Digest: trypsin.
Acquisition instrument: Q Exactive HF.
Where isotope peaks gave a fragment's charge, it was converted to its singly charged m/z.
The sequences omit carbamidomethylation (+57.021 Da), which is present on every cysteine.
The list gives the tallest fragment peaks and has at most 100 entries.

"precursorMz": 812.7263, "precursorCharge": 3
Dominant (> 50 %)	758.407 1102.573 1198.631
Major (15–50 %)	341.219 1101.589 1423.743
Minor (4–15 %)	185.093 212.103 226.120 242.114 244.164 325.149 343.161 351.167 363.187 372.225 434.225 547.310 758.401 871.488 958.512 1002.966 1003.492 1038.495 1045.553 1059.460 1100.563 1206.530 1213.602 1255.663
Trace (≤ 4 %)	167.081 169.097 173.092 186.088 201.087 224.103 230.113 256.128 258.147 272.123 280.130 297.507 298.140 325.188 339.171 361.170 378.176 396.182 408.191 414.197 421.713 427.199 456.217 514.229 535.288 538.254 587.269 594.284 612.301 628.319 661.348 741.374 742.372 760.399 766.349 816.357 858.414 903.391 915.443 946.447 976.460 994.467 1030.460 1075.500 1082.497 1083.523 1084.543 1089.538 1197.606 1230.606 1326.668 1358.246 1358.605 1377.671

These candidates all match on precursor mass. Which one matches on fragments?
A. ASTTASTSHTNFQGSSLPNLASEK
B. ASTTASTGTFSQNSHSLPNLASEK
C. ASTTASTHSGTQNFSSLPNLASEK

Which one? A, ASTTASTSHTNFQGSSLPNLASEK. Matched b and y ions by option: 14 for A, 10 for B and 11 for C.

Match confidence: 99%
Assigned peaks: 363.187 -> y3, 434.225 -> y4, 547.310 -> y5, 661.348 -> y6, 758.407 -> y7, 871.488 -> y8, 958.512 -> y9, 1045.553 -> y10, 1102.573 -> y11, 1002.966 -> y19++, 1038.495 -> y20++, 361.170 -> b4, 1059.460 -> b11, 1206.530 -> b12, 258.147 -> y2-H2O, 173.092 -> y3-H2O++, 741.374 -> y7-NH3, 1084.543 -> y11-H2O, 1213.602 -> y12-NH3, 994.467 -> y19-NH3++, 242.114 -> b3-H2O, 343.161 -> b4-H2O, 414.197 -> b5-H2O, 186.088 -> internal QG, 212.103 -> internal PN, 325.188 -> internal LPN, 612.301 -> internal PNLASE